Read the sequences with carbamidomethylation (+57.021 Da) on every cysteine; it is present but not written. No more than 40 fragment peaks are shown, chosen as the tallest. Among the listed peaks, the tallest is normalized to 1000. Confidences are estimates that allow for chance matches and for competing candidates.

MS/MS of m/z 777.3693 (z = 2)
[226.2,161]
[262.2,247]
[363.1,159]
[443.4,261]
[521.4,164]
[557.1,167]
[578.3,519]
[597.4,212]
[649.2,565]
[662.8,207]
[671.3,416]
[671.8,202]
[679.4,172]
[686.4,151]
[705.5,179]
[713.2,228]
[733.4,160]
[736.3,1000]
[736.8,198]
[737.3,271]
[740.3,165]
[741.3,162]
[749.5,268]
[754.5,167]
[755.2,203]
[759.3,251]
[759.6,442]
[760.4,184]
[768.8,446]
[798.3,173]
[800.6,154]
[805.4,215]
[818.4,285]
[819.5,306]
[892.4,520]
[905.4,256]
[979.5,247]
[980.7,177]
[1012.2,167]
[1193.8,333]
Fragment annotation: y2 +SR at 262.2; y4 +CV at 521.4; y5 +G at 578.3; y6 +A at 649.2; y7 +S at 736.3; y9 +GV at 892.4; y10 +S at 979.5; y13^2 +QM[+15.9949]S at 671.3; b8 at 818.4; b9 +S at 905.4; p-18^2 at 768.8
First choice: IVQM[+15.9949]SSGVSAGCVSR
Match confidence: 0.99
Elemental formula: C61H108N20O23S2 | Share of listed intensity explained: 43% | From protein: Uncharacterized protein (AB1Y20_005519, A0AB34J7G5) | Location: 134-148 | Taxon: Prymnesium parvum | Neutral mass: 1552.724 Da | Stretches of unproven order: I1-V2, Q3-S5, G7-V8, C12-V13, S14-R15

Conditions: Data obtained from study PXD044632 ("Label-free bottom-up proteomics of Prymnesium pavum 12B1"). Biological source: Prymnesium parvum. Recorded for this sample: strain: 12B1; material: lyophilized cell pellet; extract: tryptic peptides (urea/SDS lysate). Proteolysis: trypsin. Measured on Orbitrap Fusion (CID). Fragment tolerance: 0.5 m/z.